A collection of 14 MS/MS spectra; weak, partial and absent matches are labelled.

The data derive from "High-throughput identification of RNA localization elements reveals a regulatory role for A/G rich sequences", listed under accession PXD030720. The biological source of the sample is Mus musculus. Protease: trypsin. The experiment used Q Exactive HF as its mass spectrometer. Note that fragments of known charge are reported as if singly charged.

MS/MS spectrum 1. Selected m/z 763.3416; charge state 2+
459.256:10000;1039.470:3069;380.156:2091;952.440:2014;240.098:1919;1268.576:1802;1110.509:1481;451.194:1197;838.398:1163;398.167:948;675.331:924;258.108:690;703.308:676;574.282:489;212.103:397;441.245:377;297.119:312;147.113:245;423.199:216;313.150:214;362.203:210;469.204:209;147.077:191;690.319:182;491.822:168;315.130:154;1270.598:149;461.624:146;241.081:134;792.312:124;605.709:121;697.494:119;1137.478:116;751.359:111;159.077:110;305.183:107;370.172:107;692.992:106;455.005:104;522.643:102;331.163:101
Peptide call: EQGTASNYTDPGGTK
Confidence in the match: 99%
Explained intensity: 81% | Cleavages seen: 12 of 14 | From protein: AF4/FMR2 family member 4 (Aff4, Q9ESC8) | Protein positions: 503-517
Labelled peaks:
y1 +K	147.113
y3 +GT	305.183
y4 +G	362.203
y5 +P	459.256
y6 +D	574.282
y7 +T	675.331
y8 +Y	838.398
y9 +N	952.440
y10 +S	1039.470
y11 +A	1110.509
y13 +GT	1268.576
b2 +EQ	258.108
b3 +G	315.130
y5-H2O	441.245
b2-H2O	240.098
b2-NH3	241.081
b3-H2O	297.119
b4-H2O	398.167
b5-H2O	469.204
int GT	159.077
int PGG	212.103
int PGGT	313.150

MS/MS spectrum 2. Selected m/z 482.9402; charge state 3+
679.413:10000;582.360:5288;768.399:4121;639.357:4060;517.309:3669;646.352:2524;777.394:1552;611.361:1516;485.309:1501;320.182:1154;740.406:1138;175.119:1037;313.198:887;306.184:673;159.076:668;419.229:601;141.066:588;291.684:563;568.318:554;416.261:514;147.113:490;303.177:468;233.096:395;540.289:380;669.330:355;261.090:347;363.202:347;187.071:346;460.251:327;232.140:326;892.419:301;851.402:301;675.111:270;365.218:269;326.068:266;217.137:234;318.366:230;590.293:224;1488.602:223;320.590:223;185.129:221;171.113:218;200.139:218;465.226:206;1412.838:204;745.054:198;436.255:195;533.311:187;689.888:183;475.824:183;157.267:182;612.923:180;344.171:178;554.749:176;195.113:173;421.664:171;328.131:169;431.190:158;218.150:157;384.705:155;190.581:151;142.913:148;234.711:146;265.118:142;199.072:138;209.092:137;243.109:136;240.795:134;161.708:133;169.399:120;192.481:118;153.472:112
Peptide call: VGRPTGAEPPPAVAK
Confidence in the match: 99%
Explained intensity: 64% | Cleavages seen: 8 of 14 | From protein: Microtubule cross-linking factor 1 (Mtcl1, Q3UHU5) | Protein positions: 141-155
Labelled peaks:
y1 +K	147.113
y2 +A	218.150
y5 +PAV	485.309
y6 +P	582.360
y6²⁺	291.684
y7 +P	679.413
b3 +VGR	313.198
b6 +PTG	568.318
b7 +A	639.357
b7²⁺	320.182
b8 +E	768.399
b8²⁺	384.705
y2-H2O	200.139
y10-NH3²⁺	460.251
a7	611.361
a8	740.406
int TG-H2O	141.066
int TG	159.076
int AV	171.113
int PP	195.113
int PPPA	363.202
int PPAV	365.218
int PPAVA	436.255
int PPPAVA	533.311

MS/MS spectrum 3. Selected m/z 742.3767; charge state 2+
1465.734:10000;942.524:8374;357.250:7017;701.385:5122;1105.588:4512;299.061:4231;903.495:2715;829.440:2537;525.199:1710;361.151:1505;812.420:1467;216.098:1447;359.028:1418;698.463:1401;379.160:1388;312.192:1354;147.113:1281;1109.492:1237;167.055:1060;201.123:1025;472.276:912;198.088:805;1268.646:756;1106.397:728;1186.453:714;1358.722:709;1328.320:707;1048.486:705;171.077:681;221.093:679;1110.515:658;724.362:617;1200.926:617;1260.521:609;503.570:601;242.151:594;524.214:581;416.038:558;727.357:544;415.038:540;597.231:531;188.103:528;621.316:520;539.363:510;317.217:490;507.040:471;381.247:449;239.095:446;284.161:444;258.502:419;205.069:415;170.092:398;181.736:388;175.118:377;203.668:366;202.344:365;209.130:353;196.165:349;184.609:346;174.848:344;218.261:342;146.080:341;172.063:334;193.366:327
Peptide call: QSYYLQTQDPIK
Confidence in the match: 99%
Explained intensity: 50% | Cleavages seen: 8 of 11 | From protein: Nonsense-mediated mRNA decay factor SMG7 (Smg7, Q5RJH6) | Protein positions: 769-780
Labelled peaks:
y1 +K	147.113
y3 +PI	357.250
y4 +D	472.276
y6 +TQ	701.385
y7 +Q	829.440
y8 +L	942.524
y9 +Y	1105.588
y10 +Y	1268.646
b2 +QS	216.098
b3 +Y	379.160
y7-NH3	812.420
b2-H2O	198.088
b3-H2O	361.151
b4-H2O	524.214
b4-NH3	525.199
b9-H2O	1109.492
a2	188.103
int LQ	242.151

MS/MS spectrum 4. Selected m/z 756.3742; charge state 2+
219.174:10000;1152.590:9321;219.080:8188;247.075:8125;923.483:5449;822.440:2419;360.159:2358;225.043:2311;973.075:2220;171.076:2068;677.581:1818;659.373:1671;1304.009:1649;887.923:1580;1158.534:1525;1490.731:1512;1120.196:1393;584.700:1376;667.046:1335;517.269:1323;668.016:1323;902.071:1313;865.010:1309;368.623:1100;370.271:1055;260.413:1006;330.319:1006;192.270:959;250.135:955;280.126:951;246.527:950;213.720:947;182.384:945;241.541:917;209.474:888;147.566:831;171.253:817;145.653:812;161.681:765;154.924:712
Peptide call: DMLTQTYELIER
Confidence in the match: 90%
Explained intensity: 45% | Cleavages seen: 5 of 11 | From protein: General transcription factor 3C polypeptide 1 (Gtf3c1, Q8K284) | Protein positions: 370-381
Labelled peaks:
y5	659.373
y6 +Y	822.440
y7 +T	923.483
y9 +TQ	1152.590
b2 +DM	247.075
b3 +L	360.159
y8-H2O²⁺	517.269
a2	219.080

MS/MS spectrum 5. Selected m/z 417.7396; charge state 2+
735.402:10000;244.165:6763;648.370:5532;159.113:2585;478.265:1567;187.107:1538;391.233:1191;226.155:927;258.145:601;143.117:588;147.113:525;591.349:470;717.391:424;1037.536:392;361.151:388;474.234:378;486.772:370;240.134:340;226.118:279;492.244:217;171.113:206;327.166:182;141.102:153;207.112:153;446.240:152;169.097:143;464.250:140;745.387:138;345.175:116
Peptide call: VSGISFPK
Confidence in the match: 99%
Explained intensity: 93% | Cleavages seen: 7 of 7 | From protein: Threonine--tRNA ligase, mitochondrial (Tars2, Q3UQ84) | Protein positions: 281-288
Labelled peaks:
y1 +K	147.113
y2 +P	244.165
y3 +F	391.233
y4 +S	478.265
y5 +I	591.349
y6 +G	648.370
y7 +S	735.402
b2 +VS	187.107
y2-H2O	226.155
y7-H2O	717.391
b2-H2O	169.097
b3-H2O	226.118
a2	159.113
int GI-CO	143.117
int GI	171.113
int SGI-H2O	240.134
int SGI	258.145
int SGIS	345.175

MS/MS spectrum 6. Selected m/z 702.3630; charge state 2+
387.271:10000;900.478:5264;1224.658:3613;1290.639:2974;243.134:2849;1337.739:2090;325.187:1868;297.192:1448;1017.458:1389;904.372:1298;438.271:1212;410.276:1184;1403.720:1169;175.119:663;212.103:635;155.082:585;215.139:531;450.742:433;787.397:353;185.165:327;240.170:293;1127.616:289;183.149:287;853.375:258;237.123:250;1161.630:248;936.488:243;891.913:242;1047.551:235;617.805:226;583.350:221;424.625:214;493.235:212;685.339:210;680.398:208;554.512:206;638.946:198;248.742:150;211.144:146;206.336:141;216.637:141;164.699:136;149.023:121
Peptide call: LETM(+15.99)VPQDSVLR
Confidence in the match: 70%
Labelled peaks:
y1 +R	175.119
y3 +VL	387.271
y11	1290.639
b2 +LE	243.134
b9	1017.458
a2	215.139
precursor	1403.720
int VPQ	325.187

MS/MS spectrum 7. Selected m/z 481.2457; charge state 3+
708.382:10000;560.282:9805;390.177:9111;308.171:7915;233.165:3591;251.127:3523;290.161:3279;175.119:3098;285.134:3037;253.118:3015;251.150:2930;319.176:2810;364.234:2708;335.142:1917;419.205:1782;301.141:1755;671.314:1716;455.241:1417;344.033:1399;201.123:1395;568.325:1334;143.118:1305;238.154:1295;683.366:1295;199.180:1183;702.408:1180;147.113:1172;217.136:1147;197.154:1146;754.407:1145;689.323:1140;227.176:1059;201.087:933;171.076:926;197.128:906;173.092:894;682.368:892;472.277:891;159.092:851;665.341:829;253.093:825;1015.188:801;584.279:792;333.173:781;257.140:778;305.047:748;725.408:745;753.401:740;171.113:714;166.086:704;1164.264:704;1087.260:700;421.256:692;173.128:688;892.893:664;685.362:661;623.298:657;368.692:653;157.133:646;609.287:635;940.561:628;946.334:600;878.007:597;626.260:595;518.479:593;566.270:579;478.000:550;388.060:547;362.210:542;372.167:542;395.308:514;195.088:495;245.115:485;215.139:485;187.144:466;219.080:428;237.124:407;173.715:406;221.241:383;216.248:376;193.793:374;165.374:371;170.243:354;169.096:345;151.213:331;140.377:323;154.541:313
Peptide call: LLHGFNAEGIHFS
Confidence in the match: 99%
Explained intensity: 37% | Cleavages seen: 9 of 12 | From protein: Dimethyladenosine transferase (Dimt1, Q9D0D4) | Protein positions: 301-313
Labelled peaks:
y2 +FS	253.118
y3 +H	390.177
y5 +GI	560.282
y6 +E	689.323
b2 +LL	227.176
b3 +H	364.234
b4 +G	421.256
b5 +F	568.325
b6 +N	682.368
b7 +A	753.401
y3-H2O	372.167
y6-H2O	671.314
b6-NH3	665.341
b6-NH3²⁺	333.173
b7-NH3²⁺	368.692
a2	199.180
a7	725.408
int LHG	308.171
int LHGF	455.241

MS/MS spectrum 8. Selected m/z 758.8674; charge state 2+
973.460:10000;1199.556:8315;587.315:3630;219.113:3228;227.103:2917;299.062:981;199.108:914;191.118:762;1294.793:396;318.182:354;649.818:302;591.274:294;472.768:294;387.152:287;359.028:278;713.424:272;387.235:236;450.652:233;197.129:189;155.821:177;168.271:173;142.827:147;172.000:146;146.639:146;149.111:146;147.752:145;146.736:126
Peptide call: FAVPEPSSDPQQSK
Confidence in the match: 90%
Explained intensity: 89% | Cleavages seen: 4 of 13 | From protein: WD repeat domain 36 (Wdr36, Q3TAQ9) | Protein positions: 749-762
Labelled peaks:
y5	587.315
y9	973.460
y11 +PE	1199.556
y12²⁺ +V	649.818
b2 +FA	219.113
b3 +V	318.182
y11-H2O²⁺	591.274
a2	191.118
int VP	197.129
int PE-CO	199.108
int PE	227.103
int PSSD	387.152

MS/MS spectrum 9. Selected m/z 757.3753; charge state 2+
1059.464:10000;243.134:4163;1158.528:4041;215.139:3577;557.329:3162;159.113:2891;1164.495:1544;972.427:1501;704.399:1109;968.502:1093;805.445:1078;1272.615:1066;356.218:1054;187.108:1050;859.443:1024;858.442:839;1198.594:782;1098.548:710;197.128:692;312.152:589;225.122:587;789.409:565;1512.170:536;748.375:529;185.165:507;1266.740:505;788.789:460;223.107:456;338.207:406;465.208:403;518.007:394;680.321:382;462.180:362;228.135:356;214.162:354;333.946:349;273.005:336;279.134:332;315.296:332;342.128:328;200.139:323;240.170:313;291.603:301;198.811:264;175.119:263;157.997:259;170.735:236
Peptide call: ELLVSYEEEQFK
Confidence in the match: 90%
Explained intensity: 58% | Cleavages seen: 5 of 11 | From protein: Ribosomal biogenesis protein LAS1L (Las1l, A2BE28) | Protein positions: 255-266
Labelled peaks:
y5	680.321
y7 +YE	972.427
y8 +S	1059.464
y9 +V	1158.528
b2 +EL	243.134
b3 +L	356.218
b2-H2O	225.122
b3-H2O	338.207
a2	215.139
precursor-H2O²⁺	748.375
int VS-CO	159.113
int VS	187.108

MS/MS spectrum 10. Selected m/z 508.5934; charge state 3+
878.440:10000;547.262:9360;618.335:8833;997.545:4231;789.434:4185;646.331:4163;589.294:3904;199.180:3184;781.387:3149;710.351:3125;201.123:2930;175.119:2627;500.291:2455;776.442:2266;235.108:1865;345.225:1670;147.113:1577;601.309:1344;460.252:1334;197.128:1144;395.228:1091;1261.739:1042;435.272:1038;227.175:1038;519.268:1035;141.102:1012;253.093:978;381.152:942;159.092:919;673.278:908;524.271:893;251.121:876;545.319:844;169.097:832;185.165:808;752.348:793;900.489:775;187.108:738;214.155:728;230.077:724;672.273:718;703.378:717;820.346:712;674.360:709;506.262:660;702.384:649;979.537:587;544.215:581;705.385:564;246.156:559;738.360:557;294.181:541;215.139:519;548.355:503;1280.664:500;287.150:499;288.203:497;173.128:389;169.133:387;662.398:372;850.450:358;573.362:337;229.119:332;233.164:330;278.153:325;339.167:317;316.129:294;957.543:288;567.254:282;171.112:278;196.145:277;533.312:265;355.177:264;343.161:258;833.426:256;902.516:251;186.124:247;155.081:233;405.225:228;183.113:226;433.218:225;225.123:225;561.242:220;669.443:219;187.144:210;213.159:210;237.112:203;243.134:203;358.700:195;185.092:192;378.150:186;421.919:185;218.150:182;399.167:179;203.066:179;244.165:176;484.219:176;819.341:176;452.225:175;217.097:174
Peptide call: FRENVPAWETFK
Confidence in the match: 99%
Explained intensity: 42% | Cleavages seen: 9 of 11 | From protein: RNA helicase aquarius (Aqr, Q8CFQ3) | Protein positions: 102-113
Labelled peaks:
y1 +K	147.113
y2 +F	294.181
y3 +T	395.228
y4 +E	524.271
y5 +W	710.351
y6 +A	781.387
y7 +P	878.440
b3 +FRE	433.218
b4 +N	547.262
b5 +V	646.331
y4-H2O	506.262
b2-NH3	287.150
a3	405.225
a4	519.268
a5	618.335
int ENV	343.161
int PAW	355.177
int PAWE	484.219
immonium W	159.092

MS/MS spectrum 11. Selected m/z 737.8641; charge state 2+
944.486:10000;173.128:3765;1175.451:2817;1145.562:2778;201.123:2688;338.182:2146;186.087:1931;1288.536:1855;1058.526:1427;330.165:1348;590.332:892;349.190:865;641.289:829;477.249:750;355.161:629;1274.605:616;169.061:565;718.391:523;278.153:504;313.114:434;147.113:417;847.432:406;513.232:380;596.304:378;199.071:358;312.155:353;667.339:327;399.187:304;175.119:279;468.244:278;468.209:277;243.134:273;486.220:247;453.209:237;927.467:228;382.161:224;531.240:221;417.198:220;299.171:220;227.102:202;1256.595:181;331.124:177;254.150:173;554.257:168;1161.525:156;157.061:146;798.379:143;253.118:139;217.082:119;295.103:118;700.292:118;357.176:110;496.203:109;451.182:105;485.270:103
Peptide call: SLESNPEQLQAMK
Confidence in the match: 99%
Explained intensity: 71% | Cleavages seen: 11 of 12 | From protein: Putative helicase MOV-10 (Mov10, P23249) | Protein positions: 497-509
Labelled peaks:
y1 +K	147.113
y2 +M	278.153
y3 +A	349.190
y4 +Q	477.249
y5 +L	590.332
y6 +Q	718.391
y7 +E	847.432
y8 +P	944.486
y9 +N	1058.526
y10 +S	1145.562
y11 +E	1274.605
b2 +SL	201.123
b3 +E	330.165
b4 +S	417.198
b5 +N	531.240
y8-NH3	927.467
y11-H2O	1256.595
b3-H2O	312.155
b4-H2O	399.187
b5-H2O	513.232
a2	173.128
int ES-H2O	199.071
int ES	217.082
int PE	227.102
int LE	243.134
int ESN-H2O	313.114
int ESN	331.124
int PEQ	355.161
int PEQL	468.244
int PEQLQ	596.304
int PEQLQA	667.339

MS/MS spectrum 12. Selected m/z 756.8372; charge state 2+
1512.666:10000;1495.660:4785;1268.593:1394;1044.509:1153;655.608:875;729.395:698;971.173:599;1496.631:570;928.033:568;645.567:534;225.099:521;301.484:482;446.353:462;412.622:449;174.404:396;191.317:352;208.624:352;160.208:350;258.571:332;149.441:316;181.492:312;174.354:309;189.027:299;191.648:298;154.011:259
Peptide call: EDSHSNDQSPQIR
Confidence in the match: 60%
Labelled peaks:
y9	1044.509
y11 +SH	1268.593
precursor	1512.666

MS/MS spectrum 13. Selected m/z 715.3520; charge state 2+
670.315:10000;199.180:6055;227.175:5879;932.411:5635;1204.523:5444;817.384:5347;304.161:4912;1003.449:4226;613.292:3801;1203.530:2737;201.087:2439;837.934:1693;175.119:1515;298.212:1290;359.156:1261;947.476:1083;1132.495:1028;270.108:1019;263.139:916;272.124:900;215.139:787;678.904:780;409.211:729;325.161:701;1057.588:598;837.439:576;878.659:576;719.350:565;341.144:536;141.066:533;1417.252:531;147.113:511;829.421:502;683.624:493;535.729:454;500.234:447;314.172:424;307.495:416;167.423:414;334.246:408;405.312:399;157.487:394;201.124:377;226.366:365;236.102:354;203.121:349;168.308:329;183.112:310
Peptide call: LLAEADFGPPDER
Confidence in the match: 99%
Explained intensity: 69% | Cleavages seen: 9 of 12 | From protein: Putative ribosome-binding factor A, mitochondrial (Rbfa, Q6P3B9) | Protein positions: 198-210
Labelled peaks:
y1 +R	175.119
y2 +E	304.161
y5 +PPD	613.292
y6 +G	670.315
y7 +F	817.384
y8 +D	932.411
y9 +A	1003.449
y10 +E	1132.495
y11 +A	1203.530
b2 +LL	227.175
b3 +A	298.212
a2	199.180
int AE	201.087
int AEA	272.124
int LAE	314.172

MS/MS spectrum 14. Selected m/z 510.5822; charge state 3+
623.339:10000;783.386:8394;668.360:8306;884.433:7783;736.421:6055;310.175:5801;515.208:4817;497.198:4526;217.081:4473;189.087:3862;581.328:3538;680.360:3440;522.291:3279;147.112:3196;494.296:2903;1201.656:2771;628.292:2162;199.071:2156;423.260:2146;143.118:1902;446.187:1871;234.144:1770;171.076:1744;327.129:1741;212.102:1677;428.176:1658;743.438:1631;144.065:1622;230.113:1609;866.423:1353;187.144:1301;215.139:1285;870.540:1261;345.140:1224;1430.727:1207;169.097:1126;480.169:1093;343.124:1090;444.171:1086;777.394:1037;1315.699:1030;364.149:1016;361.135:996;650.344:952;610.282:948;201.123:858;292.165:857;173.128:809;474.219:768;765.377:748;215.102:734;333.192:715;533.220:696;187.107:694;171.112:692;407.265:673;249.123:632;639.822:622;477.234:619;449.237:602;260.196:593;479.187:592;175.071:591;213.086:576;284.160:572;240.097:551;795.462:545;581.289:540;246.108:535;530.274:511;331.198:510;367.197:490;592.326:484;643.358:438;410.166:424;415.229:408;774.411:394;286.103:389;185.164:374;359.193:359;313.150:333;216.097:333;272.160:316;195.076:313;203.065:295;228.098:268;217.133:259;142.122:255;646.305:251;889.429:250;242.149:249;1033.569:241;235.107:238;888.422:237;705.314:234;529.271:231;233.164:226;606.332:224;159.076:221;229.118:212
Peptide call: DTQTSITDSSAIYK
Confidence in the match: 99%
Explained intensity: 54% | Cleavages seen: 12 of 13 | From protein: Signal recognition particle receptor subunit beta (Srprb, P47758) | Protein positions: 89-102
Labelled peaks:
y1 +K	147.112
y2 +Y	310.175
y3 +I	423.260
y4 +A	494.296
y5 +S	581.328
y6 +S	668.360
y7 +D	783.386
y8 +T	884.433
b2 +DT	217.081
b3 +Q	345.140
b4 +T	446.187
b5 +S	533.220
b6 +I	646.305
y2-H2O	292.165
y6-H2O	650.344
y7-H2O	765.377
y8-H2O	866.423
b2-H2O	199.071
b3-H2O	327.129
b4-H2O	428.176
b5-H2O	515.208
b6-H2O	628.292
a2	189.087
int SA	159.076
int SI-CO	173.128
int SS	175.071
int IT-CO	187.144
int SI	201.123
int DS	203.065
int TQ-H2O	212.102
int IT	215.139
int SSA-H2O	228.098
int TQ	230.113
int SSA	246.108
int SAI	272.160
int SSAI	359.193
int DSSA	361.135